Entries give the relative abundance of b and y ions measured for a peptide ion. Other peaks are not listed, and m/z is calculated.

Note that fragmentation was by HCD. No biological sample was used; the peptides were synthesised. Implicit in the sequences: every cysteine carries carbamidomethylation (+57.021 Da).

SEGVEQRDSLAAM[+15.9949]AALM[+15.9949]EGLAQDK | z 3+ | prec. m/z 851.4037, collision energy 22
147.11[0.04] <y(1)>
217.08[0.08] <b(2)>
262.14[0.38] <y(2)>
274.10[0.04] <b(3)>
373.17[0.10] <b(4)>
390.20[0.33] <y(3)>
454.21[0.04] <y(8)²⁺>
461.24[0.54] <y(4)>
502.21[0.04] <b(5)>
510.76[0.15] <y(9)²⁺>
546.27[0.12] <y(10)²⁺>
551.26[0.04] <b(10)²⁺>
574.32[0.10] <y(5)>
581.79[0.10] <y(11)²⁺>
586.78[0.17] <b(11)²⁺>
622.30[0.29] <b(12)²⁺>
631.34[0.35] <y(6)>
655.31[0.25] <y(12)²⁺>
690.83[0.23] <y(13)²⁺>
695.82[0.65] <b(13)²⁺>
726.35[0.08] <y(14)²⁺>
731.34[0.88] <b(14)²⁺>
760.38[0.33] <y(7)>
766.85[1.00] <b(15)²⁺>
823.40[0.50] <b(16)²⁺>
896.91[0.37] <b(17)²⁺>
907.42[0.69] <y(8)>
961.44[0.44] <b(18)²⁺>
988.43[0.06] <b(9)>
989.95[0.25] <b(19)²⁺>
1020.50[0.67] <y(9)>
1026.00[0.08] <y(19)²⁺>
1046.49[0.67] <b(20)²⁺>
1082.01[0.52] <b(21)²⁺>
1090.52[0.25] <y(20)²⁺>
1091.54[0.50] <y(10)>
1101.52[0.19] <b(10)>
1146.04[0.46] <b(22)²⁺>
1162.58[0.38] <y(11)>
1168.56[0.21] <y(22)²⁺>
1172.55[0.27] <b(11)>
1203.55[0.13] <b(23)²⁺>
1243.59[0.19] <b(12)>
1309.61[0.13] <y(12)>
1380.65[0.08] <y(13)>
1390.63[0.10] <b(13)>
1451.69[0.04] <y(14)>
1532.70[0.08] <b(15)>

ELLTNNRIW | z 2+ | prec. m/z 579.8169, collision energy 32
205.10[0.44] <y(1)>
243.13[0.32] <b(2)>
474.28[0.05] <y(3)>
571.31[0.05] <b(5)>
588.33[0.18] <y(4)>
685.35[0.04] <b(6)>
702.37[0.50] <y(5)>
803.42[1.00] <y(6)>
841.45[0.08] <b(7)>
916.50[0.58] <y(7)>

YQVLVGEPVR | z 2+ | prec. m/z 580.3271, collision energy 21
175.12[0.03] <y(1)>
292.13[1.00] <b(2)>
371.24[0.14] <y(3)>
391.20[0.56] <b(3)>
434.77[0.03] <y(8)²⁺>
498.80[0.06] <y(9)²⁺>
500.28[0.09] <y(4)>
504.28[0.28] <b(4)>
557.30[0.86] <y(5)>
603.35[0.31] <b(5)>
656.37[0.52] <y(6)>
660.37[0.04] <b(6)>
769.46[0.72] <y(7)>
789.41[0.06] <b(7)>
868.53[0.97] <y(8)>
985.54[0.01] <b(9)>

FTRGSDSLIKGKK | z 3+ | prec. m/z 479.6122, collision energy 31
147.11[1.00] <y(1)>
230.67[0.08] <y(4)²⁺>
275.21[0.08] <y(2)>
287.21[0.28] <y(5)²⁺>
332.23[0.65] <y(3)>
332.66[0.03] <b(6)²⁺>
343.75[0.08] <y(6)²⁺>
376.17[0.17] <b(7)²⁺>
387.27[0.58] <y(7)²⁺>
432.71[0.08] <b(8)²⁺>
444.78[0.05] <y(8)²⁺>
460.32[0.90] <y(4)>
516.81[0.13] <y(10)²⁺>
549.28[0.05] <b(5)>
573.41[0.77] <y(5)>
581.81[0.28] <b(11)²⁺>
645.38[0.17] <y(12)²⁺>
645.86[0.72] <b(12)²⁺>
664.30[0.98] <b(6)>
686.49[0.08] <y(6)>
751.34[0.98] <b(7)>
773.52[0.05] <y(7)>
864.42[0.87] <b(8)>
977.51[0.42] <b(9)>
1105.60[0.07] <b(10)>

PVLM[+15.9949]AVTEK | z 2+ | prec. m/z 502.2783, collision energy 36
147.11[0.34] <y(1)>
197.13[1.00] <b(2)>
276.16[0.19] <y(2)>
310.21[0.18] <b(3)>
377.20[0.75] <y(3)>
404.22[0.04] <y(7)²⁺>
457.25[0.18] <b(4)>
476.27[0.22] <y(4)>
528.29[0.27] <b(5)>
547.31[0.42] <y(5)>
627.35[0.07] <b(6)>
694.34[0.27] <y(6)>
807.43[0.59] <y(7)>
906.50[0.23] <y(8)>

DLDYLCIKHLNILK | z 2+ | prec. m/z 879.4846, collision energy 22
147.11[0.15] <y(1)>
229.12[0.10] <b(2)>
260.20[0.36] <y(2)>
344.15[0.32] <b(3)>
373.28[0.14] <y(3)>
487.32[0.29] <y(4)>
507.21[0.31] <b(4)>
569.84[0.10] <y(9)²⁺>
600.41[0.21] <y(5)>
620.29[0.42] <b(5)>
626.38[0.19] <y(10)²⁺>
693.35[0.27] <b(11)²⁺>
707.92[1.00] <y(11)²⁺>
737.47[0.70] <y(6)>
749.89[0.59] <b(12)²⁺>
765.43[0.36] <y(12)²⁺>
780.32[0.19] <b(6)>
806.43[0.80] <b(13)²⁺>
821.97[0.34] <y(13)²⁺>
865.56[0.39] <y(7)>
893.41[0.31] <b(7)>
978.65[0.20] <y(8)>
1021.50[0.12] <b(8)>
1138.68[0.42] <y(9)>
1251.76[0.16] <y(10)>
1271.65[0.17] <b(10)>
1498.77[0.30] <b(12)>

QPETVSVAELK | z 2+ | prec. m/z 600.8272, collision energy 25
147.11[0.08] <y(1)>
260.20[0.19] <y(2)>
389.24[0.06] <y(3)>
460.28[0.21] <y(4)>
488.27[0.01] <y(9)²⁺>
536.80[0.04] <y(10)²⁺>
559.34[0.10] <y(5)>
646.38[1.00] <y(6)>
745.45[0.26] <y(7)>
846.49[0.14] <y(8)>
975.54[0.10] <y(9)>

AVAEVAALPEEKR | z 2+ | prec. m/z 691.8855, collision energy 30
171.11[0.35] <b(2)>
175.12[0.10] <y(1)>
242.15[0.36] <b(3)>
303.21[0.14] <y(2)>
371.19[0.77] <b(4)>
386.22[0.01] <y(6)²⁺>
421.74[0.02] <y(7)²⁺>
432.26[0.05] <y(3)>
457.26[0.08] <y(8)²⁺>
470.26[0.20] <b(5)>
506.79[0.13] <y(9)²⁺>
541.30[0.15] <b(6)>
561.30[0.02] <y(4)>
571.31[0.09] <y(10)²⁺>
606.83[0.31] <y(11)²⁺>
612.34[0.15] <b(7)>
656.37[0.03] <y(12)²⁺>
658.35[1.00] <y(5)>
725.42[0.04] <b(8)>
771.44[0.36] <y(6)>
842.47[0.55] <y(7)>
913.51[0.89] <y(8)>
1012.58[0.31] <y(9)>
1141.62[0.11] <y(10)>
1212.66[0.15] <y(11)>

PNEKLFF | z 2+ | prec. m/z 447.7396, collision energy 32
166.09[1.00] <y(1)>
212.10[0.36] <b(2)>
277.67[0.09] <y(4)²⁺>
291.67[0.05] <b(5)²⁺>
313.15[0.41] <y(2)>
341.15[0.36] <b(3)>
342.19[0.03] <y(5)²⁺>
365.20[0.09] <b(6)²⁺>
426.24[0.02] <y(3)>
469.24[0.29] <b(4)>
554.33[0.23] <y(4)>
582.32[0.30] <b(5)>
683.38[0.08] <y(5)>
729.39[0.12] <b(6)>
797.42[0.17] <y(6)>

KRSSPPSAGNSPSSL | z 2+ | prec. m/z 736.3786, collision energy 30
219.13[0.09] <y(2)>
403.22[1.00] <y(4)>
459.27[0.27] <b(4)>
490.25[0.27] <y(5)>
535.27[0.27] <b(11)²⁺>
583.80[0.18] <b(12)²⁺>
627.32[0.36] <b(13)²⁺>
670.83[0.36] <b(14)²⁺>
740.40[0.09] <b(7)>
811.44[0.18] <b(8)>
982.51[0.18] <b(10)>
1013.49[0.27] <y(11)>
1069.54[0.45] <b(11)>

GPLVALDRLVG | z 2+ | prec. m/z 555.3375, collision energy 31
155.08[0.37] <b(2)>
175.11[0.04] <y(2)>
268.17[0.50] <b(3)>
367.23[0.12] <b(4)>
411.75[0.08] <b(8)²⁺>
438.27[0.06] <b(5)>
444.29[0.07] <y(4)>
468.29[0.04] <b(9)²⁺>
526.83[0.02] <y(10)²⁺>
551.36[0.02] <b(6)>
559.32[0.14] <y(5)>
672.40[0.31] <y(6)>
743.44[1.00] <y(7)>
822.48[0.07] <b(8)>
842.51[0.49] <y(8)>
935.57[0.12] <b(9)>
955.59[0.16] <y(9)>